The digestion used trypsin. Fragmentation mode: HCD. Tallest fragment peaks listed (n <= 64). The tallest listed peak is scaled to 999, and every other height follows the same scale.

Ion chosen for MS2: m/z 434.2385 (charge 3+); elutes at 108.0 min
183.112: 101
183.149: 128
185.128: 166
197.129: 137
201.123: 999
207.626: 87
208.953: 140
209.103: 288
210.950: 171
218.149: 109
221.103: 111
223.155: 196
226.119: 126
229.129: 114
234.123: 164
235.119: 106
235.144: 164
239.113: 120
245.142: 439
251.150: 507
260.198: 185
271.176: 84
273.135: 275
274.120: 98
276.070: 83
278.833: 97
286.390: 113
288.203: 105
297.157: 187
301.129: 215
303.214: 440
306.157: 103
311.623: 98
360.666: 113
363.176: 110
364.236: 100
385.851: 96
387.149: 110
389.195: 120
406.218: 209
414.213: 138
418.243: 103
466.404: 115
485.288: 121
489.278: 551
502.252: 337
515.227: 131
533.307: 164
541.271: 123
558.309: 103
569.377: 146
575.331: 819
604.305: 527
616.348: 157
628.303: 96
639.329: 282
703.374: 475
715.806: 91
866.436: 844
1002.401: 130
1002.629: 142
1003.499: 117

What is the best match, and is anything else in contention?
1. ALLHYVDGEKR - high

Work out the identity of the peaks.
866.436 is y7, 489.278 is y4, 604.305 is y5, 703.374 is y6, 303.214 is y2, 245.142 is y4++, 502.252 is y8++, 185.128 is b2, 414.213 is int(LHY), 515.227 is int(HYVD), 1003.499 is y8, 364.236 is int(LLH), 207.626 is y3-H2O++

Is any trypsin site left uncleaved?
The enzyme failed to cut after K10, giving a count of 1.

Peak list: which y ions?
y2, y4, y5, y6, y7 and y8.

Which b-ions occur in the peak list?
b2.

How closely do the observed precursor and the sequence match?
Error +0.1 ppm vs. calculated m/z 434.2385.